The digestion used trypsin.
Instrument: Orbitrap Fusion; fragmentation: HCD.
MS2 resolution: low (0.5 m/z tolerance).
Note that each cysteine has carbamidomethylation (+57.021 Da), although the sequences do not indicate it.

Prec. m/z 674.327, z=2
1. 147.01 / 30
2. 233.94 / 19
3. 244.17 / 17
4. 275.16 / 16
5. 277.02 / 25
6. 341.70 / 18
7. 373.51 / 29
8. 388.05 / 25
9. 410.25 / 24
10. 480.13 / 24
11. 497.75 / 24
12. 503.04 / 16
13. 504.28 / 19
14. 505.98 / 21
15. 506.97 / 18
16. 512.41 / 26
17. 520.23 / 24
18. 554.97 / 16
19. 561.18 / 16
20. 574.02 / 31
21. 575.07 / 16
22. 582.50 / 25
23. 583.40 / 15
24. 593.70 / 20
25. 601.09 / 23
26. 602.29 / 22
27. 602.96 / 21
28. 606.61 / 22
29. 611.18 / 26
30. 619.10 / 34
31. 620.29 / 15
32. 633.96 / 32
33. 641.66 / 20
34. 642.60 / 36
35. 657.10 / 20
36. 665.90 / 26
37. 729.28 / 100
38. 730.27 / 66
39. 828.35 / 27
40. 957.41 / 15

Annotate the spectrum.
147.01: y1
275.16: y2
729.28: y6
828.35: y7
277.02: b2
619.10: b5
503.04: b4-NH3
601.09: b5-H2O
620.29: b5 isotope

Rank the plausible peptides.
M[Oxidation]EDQVPEEVKK
Reliability: almost certain, 99%

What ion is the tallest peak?
m/z 729.28 is identified as y6, representing the last 6 residues (PEEVKK), charge 1+.

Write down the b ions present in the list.
b2 and b5.